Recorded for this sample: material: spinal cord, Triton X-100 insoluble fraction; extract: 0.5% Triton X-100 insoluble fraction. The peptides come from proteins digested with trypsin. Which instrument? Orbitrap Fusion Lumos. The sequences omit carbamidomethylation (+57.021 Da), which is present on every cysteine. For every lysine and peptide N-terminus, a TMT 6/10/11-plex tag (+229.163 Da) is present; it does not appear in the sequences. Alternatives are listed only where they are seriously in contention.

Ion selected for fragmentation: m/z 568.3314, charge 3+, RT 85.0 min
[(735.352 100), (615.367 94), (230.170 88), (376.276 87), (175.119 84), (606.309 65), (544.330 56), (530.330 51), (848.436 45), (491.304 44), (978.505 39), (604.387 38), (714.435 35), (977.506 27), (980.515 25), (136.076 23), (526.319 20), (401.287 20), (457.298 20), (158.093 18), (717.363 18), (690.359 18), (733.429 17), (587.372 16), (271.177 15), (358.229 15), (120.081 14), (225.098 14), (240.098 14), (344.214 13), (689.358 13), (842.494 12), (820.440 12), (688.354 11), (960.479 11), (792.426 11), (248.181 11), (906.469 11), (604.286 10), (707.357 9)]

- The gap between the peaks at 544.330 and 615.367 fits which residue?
  They sit 71.037 apart, and that matches alanine (A) (residue mass 71.037).

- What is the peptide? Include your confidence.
  GAVSAVQQELDK 0.99

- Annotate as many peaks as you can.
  {"y1": 376.276, "y2": 491.304, "y3": 604.387, "y4": 733.429, "b2": 358.229, "b3": 457.298, "b4": 544.330, "b5": 615.367, "b6": 714.435, "b7": 842.494, "b4-H2O": 526.319, "a5": 587.372, "cleaved tag": 230.170}
Likely co-fragmented peptide: NFDEILR (2+, m/z 568.32): y1 175.119, y3 401.287, y4 530.330, b3 606.309, b4 735.352, y6 792.426, b5 848.436